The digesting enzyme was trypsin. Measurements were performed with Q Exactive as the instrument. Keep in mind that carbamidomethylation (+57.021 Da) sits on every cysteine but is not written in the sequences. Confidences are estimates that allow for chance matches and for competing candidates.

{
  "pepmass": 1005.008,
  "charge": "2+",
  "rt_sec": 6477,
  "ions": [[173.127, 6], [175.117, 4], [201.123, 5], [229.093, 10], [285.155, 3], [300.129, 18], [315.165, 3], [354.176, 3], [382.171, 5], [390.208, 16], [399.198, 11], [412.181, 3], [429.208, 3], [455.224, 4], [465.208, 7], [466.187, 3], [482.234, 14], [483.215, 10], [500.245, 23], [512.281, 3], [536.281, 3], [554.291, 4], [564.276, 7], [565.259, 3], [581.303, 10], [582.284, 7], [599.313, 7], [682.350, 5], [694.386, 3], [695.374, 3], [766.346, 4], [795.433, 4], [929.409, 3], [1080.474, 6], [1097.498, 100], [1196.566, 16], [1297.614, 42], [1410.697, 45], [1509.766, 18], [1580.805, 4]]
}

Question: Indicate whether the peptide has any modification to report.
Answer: No modification to report.

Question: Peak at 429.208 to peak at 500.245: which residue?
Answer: The gap is 71.037, which matches alanine (A), residue mass 71.037.

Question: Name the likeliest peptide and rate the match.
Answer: TVNNAVITVPAYFNDSQR [0.99]

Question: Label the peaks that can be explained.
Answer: y1+ at 175.12, y3+ at 390.21, y6+ at 766.35, y7+ at 929.41, y9+ at 1097.50, y10+ at 1196.57, y11+ at 1297.61, y12+ at 1410.70, y13+ at 1509.77, y14+ at 1580.81, b2+ at 201.12, b3+ at 315.17, b4+ at 429.21, b5+ at 500.25, b6+ at 599.31, y9-NH3+ at 1080.47, b4-NH3+ at 412.18, b5-H2O+ at 482.23, b5-NH3+ at 483.22, b6-H2O+ at 581.30, b6-NH3+ at 582.28, b7-H2O+ at 694.39, b7-NH3+ at 695.37, b8-H2O+ at 795.43, a2+ at 173.13, int NN at 229.09, int NAV at 285.16, int NNA at 300.13, int VNNA at 399.20